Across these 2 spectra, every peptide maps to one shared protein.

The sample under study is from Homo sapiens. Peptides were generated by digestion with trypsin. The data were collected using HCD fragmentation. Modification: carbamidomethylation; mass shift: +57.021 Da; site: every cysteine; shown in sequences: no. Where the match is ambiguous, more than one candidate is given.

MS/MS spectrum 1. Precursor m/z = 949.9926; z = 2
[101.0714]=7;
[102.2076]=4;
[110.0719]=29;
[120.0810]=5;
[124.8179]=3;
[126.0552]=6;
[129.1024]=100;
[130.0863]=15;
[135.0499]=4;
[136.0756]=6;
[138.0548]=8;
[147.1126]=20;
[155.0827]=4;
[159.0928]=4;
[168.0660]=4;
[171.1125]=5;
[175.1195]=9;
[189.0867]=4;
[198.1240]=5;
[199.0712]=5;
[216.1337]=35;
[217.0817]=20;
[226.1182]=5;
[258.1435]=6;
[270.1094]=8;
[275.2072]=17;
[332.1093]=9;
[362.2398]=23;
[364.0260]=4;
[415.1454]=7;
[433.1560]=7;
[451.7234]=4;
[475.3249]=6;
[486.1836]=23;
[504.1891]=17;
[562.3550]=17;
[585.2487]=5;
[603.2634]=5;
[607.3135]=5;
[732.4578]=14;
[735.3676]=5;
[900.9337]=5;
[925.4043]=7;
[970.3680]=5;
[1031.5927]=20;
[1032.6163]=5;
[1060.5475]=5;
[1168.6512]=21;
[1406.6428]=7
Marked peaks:
ion	m/z
y1	147.11
y2	275.21
y3	362.24
y4	475.32
y5	562.36
y7	732.46
y10	1031.59
y11	1168.65
b2	217.08
b3	332.11
b4	433.16
b5	504.19
b6	603.26
b9	925.40
y1-H2O	129.10
y1-NH3	130.09
b2-H2O	199.07
b4-H2O	415.15
b5-H2O	486.18
b6-H2O	585.25
b14-H2O	1406.64
a2	189.09
internal AV	171.11
internal SK-H2O	198.12
internal SK	216.13
internal GLS	258.14
Imm-Q	101.07
Imm-H	110.07
ID: SEDTAVQHGLEGLSISKK [99%]

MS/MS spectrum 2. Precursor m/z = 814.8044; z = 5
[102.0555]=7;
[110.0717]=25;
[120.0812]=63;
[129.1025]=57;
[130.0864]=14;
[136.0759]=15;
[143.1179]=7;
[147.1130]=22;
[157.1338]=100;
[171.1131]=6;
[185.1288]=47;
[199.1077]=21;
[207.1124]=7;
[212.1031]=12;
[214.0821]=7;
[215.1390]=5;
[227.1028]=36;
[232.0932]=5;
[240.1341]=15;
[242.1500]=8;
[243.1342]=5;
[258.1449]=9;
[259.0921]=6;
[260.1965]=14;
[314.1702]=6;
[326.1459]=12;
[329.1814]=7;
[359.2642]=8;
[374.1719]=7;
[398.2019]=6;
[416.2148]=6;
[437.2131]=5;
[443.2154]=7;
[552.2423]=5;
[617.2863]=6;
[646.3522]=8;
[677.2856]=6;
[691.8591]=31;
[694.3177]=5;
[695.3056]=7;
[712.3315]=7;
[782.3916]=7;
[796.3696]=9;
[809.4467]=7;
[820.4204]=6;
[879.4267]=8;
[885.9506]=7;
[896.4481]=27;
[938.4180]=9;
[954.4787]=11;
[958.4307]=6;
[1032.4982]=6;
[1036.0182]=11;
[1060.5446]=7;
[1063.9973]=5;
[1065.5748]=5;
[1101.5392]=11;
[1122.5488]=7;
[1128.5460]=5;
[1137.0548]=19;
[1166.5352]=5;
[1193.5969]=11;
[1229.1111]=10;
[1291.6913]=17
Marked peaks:
ion	m/z
y1	147.11
y2	260.20
y3	359.26
y7	809.45
y9	1065.57
y11	1291.69
y11++	646.35
y15++	885.95
y16++	954.48
y17++	1036.02
y18++	1101.54
y19++	1137.05
y20++	1193.60
y21++	1229.11
b2	185.13
b3	314.17
b4	443.22
b7	782.39
b8	896.45
b10	1122.55
y1-H2O	129.10
y1-NH3	130.09
y14-H2O++	820.42
y19-NH3++	1128.55
b8-NH3	879.43
a2	157.13
internal GL-CO	143.12
internal GL	171.11
internal PE-CO	199.11
internal PN	212.10
internal SSG-H2O	214.08
internal LE-CO	215.14
internal PE	227.10
internal SSG	232.09
internal EK-H2O	240.13
internal GLA	242.15
internal LE	243.13
internal EK	258.14
internal EE	259.09
internal PNN	326.15
internal SGLA	329.18
internal PEF	374.17
internal PNNPE	552.24
Imm-E	102.06
Imm-H	110.07
Imm-F	120.08
Imm-Y	136.08
ID: ALEEKPNNPEFSSGLAIAMYHLDNHPEKQFSTDVLK [99%]

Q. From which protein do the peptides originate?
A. Interferon-induced protein with tetratricopeptide repeats 3 (IFIT3, O14879).

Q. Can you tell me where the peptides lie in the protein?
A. ALEEKPNNPEFSSGLAIAMYHLDNHPEKQFSTDVLK (162-197), SEDTAVQHGLEGLSISKK (374-391).

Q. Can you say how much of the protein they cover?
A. 54 of 490 residues, which is 11%.